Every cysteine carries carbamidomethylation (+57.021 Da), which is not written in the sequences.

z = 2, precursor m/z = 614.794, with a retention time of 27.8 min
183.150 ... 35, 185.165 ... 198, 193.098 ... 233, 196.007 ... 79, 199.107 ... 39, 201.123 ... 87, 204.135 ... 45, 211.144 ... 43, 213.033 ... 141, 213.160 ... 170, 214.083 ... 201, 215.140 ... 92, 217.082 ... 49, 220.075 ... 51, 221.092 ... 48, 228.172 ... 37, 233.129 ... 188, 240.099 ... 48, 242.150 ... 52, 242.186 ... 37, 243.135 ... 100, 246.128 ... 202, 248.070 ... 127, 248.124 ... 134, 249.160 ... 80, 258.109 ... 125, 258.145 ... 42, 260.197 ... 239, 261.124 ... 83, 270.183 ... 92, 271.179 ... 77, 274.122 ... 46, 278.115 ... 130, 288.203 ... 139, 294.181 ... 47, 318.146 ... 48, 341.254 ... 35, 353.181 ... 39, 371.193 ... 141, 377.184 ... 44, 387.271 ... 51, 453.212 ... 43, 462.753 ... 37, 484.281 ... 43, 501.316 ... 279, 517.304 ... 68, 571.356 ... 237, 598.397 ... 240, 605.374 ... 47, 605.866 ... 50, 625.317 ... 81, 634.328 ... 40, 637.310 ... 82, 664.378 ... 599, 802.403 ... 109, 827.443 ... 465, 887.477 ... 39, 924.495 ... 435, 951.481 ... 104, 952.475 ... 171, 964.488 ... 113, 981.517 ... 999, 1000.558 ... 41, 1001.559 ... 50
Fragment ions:
288.203 → y2
387.271 → y3
501.316 → y4
664.378 → y5
827.443 → y6
924.495 → y7
462.753 → y7++
981.517 → y8
248.070 → b2
271.179 → y2-NH3
964.488 → y8-NH3
220.075 → a2
185.165 → VL-CO internal
213.160 → VL internal
233.129 → PY-CO internal
261.124 → PY internal
278.115 → YN internal
318.146 → GPY internal
377.184 → YNV internal
ID: SCGPYYNVLR - 99%
Molecular formula: C54H81N15O16S; Calculated mass: 1227.5706 Da; Intensity explained: 51%; Bonds covered: 7 of 9; Peptide ends: one end was not made by the enzyme; Order not fixed by the main ion series: S1-C2, L9-R10

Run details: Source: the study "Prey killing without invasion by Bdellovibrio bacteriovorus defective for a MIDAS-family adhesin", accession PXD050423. Conditions of this sample: organism: Escherichia coli prey with Bdellovibrio bacteriovorus predator; strain: B. bacteriovorus HD100 Δbd0875 on E. coli S17-1; material: empty bdelloplasts enriched by Percoll gradient; genotype: predator deletion of bd0875 (MIDAS adhesin). The peptides result from digestion with trypsin. Instrument: Q Exactive (fragmentation by HCD).